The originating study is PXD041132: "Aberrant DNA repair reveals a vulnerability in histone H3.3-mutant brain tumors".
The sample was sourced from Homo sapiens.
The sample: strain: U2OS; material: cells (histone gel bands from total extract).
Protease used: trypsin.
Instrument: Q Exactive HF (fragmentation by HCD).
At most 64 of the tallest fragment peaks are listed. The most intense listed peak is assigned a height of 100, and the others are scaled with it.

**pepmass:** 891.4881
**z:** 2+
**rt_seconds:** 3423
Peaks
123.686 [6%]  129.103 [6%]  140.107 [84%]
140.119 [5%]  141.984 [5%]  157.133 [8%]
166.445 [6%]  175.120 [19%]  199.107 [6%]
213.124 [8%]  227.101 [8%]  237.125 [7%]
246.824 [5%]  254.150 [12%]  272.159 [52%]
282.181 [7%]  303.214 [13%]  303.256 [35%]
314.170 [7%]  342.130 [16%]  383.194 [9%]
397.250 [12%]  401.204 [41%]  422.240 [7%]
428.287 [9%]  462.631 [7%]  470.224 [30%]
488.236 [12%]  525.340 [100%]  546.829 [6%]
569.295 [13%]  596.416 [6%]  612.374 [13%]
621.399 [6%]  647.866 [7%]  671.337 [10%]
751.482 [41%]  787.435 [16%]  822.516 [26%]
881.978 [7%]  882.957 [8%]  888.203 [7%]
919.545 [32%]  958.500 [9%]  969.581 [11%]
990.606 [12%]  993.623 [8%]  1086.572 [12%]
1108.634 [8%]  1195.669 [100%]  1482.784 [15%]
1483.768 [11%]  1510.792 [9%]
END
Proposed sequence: SK[+56.0262]ESVPEFPLSPPK[+56.0262]K (90%)
Formula: C83H132N18O25 | Theoretical neutral mass: 1780.9611 Da | Matched intensity: 52% | Bonds covered: 9 of 14 | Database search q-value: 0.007 | From protein: Stathmin (STMN1, P16949) | Location: 28-42 | Species: Homo sapiens | Order not shown by the fragments: S1-K2, P6-E7, P9-L10, P13-K15
Peak labels:
y3 428.287
y4 525.340
y5 612.374
y7 822.516
y8 969.581
y10 1195.669
y11 2+ 647.866
y13 1510.792
b2 272.159
b3 401.204
b4 488.236
y1-H2O 129.103
b2-H2O 254.150
b3-H2O 383.194
b4-H2O 470.224
b5-H2O 569.295
internal-PE-CO 199.107
internal-PE 227.101
internal-PK[+56.0262] 282.181
internal-K[+56.0262]E 314.170
internal-PEFPLS 671.337